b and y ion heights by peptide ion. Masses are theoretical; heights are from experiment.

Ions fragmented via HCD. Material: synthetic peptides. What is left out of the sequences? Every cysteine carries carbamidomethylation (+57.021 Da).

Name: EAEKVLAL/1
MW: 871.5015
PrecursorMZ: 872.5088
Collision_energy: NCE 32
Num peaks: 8
201.087 100 b2
316.223 30 y3
330.130 270 b3
458.225 380 b4
543.386 110 y5
557.293 999 b5
670.377 539 b6
741.414 300 b7

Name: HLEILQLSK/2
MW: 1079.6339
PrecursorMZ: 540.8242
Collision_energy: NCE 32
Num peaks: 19
147.113 250 y1
234.145 539 y2
251.150 999 b2
303.684 70 b5^2
347.229 250 y3
367.713 80 b6^2
380.193 190 b3
424.255 30 b7^2
467.771 30 b8^2
475.287 130 y4
493.277 330 b4
588.372 170 y5
606.361 310 b5
701.456 170 y6
734.420 480 b6
830.498 779 y7
847.504 150 b7
934.536 50 b8
943.582 430 y8

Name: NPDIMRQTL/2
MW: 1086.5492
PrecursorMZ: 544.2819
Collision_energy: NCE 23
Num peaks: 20
132.102 80 y1
212.103 250 b2
233.150 120 y2
327.130 90 b3
361.208 30 y3
381.221 10 y6^2
428.211 60 b7^2
438.734 20 y7^2
440.214 180 b4
478.735 440 b8^2
487.260 999 y8^2
517.309 200 y4
571.254 40 b5
648.350 569 y5
727.356 60 b6
761.434 330 y6
855.414 110 b7
876.461 330 y7
956.462 50 b8
973.514 30 y8

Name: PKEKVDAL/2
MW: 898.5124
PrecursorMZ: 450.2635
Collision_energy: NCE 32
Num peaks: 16
132.102 519 y1
203.139 330 y2
226.155 410 b2
291.684 50 b5^2
349.198 290 b6^2
355.198 170 b3
384.716 519 b7^2
401.737 260 y7^2
417.234 40 y4
483.293 170 b4
545.329 250 y5
582.361 220 b5
674.372 739 y6
697.388 250 b6
768.425 260 b7
802.467 999 y7

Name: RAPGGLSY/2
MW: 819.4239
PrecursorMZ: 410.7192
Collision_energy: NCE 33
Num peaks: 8
182.081 999 y1
228.146 90 b2
269.113 460 y2
320.182 40 b7^2
382.220 80 b4
439.241 749 b5
552.325 709 b6
639.357 440 b7

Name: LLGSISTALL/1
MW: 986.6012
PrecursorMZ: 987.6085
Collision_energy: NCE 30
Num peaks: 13
227.175 435 b2
245.186 218 y2
284.197 243 b3
316.223 38 y3
371.229 999 b4
417.271 38 y4
484.313 269 b5
504.303 51 y5
571.345 90 b6
617.387 26 y6
672.393 102 b7
743.430 384 b8
856.514 115 b9

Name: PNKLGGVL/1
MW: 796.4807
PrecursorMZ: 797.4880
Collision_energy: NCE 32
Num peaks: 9
212.103 490 b2
340.198 779 b3
453.282 999 b4
458.297 40 y5
510.303 260 b5
567.325 230 b6
586.392 390 y6
666.393 849 b7
700.435 140 y7

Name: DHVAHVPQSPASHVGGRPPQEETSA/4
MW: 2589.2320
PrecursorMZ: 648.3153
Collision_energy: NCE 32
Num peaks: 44
177.087 699 y2
253.093 709 b2
278.135 60 y3
280.632 360 b5^2
330.167 140 b6^2
352.162 470 b3
378.693 30 b7^2
423.199 430 b4
442.722 110 b8^2
455.222 100 b13^3
455.557 70 y13^3
486.238 80 b9^2
488.244 40 b14^3
526.259 30 b16^3
534.765 40 b10^2
560.258 999 b5
570.283 90 b11^2
613.799 80 b12^2
614.302 80 y12^2
642.994 20 b19^3
644.645 140 y19^3
659.326 909 b6
682.329 190 b13^2
682.831 130 y13^2
685.680 30 b20^3
723.354 50 y21^3
726.347 30 y14^2
728.695 80 b21^3
731.863 90 b14^2
771.709 320 b22^3
805.391 220 b23^3
810.392 130 y16^2
834.402 80 b24^3
853.908 180 y17^2
858.384 120 y8
884.437 30 b8
917.938 40 y18^2
966.464 280 y19^2
971.469 60 b9
1071.506 40 y10
1092.538 30 b21^2
1128.528 250 y11
1226.591 40 b12
1227.596 110 y12

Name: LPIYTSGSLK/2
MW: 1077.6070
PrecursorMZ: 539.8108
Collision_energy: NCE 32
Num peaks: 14
147.113 60 y1
211.144 460 b2
260.197 30 y2
324.228 50 b3
347.229 20 y3
404.250 40 y4
483.269 729 y9^2
487.292 20 b4
491.282 110 y5
592.330 260 y6
755.393 999 y7
819.425 10 b8
868.477 500 y8
965.530 190 y9

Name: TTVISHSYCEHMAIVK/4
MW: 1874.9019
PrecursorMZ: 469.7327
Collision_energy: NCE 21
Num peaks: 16
147.113 40 y1
203.103 160 b2
458.881 30 y11^3
482.876 10 b12^3
487.892 70 y12^3
525.587 250 y13^3
558.609 999 y14^3
561.343 10 y5
575.773 10 y9^2
592.292 270 y15^3
619.289 50 y10^2
658.290 10 b11^2
687.818 20 y11^2
731.334 110 y12^2
787.876 50 y13^2
815.871 10 b14^2

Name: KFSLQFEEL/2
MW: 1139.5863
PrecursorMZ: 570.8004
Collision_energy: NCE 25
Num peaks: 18
132.102 779 y1
261.145 330 y2
276.171 100 b2
302.676 20 b5^2
363.203 70 b3
376.211 50 b6^2
390.187 100 y3
440.732 200 b7^2
476.287 190 b4
505.253 220 b8^2
537.255 200 y4
604.345 529 b5
665.314 90 y5
751.414 410 b6
778.398 20 y6
865.430 10 y7
880.456 879 b7
1009.499 999 b8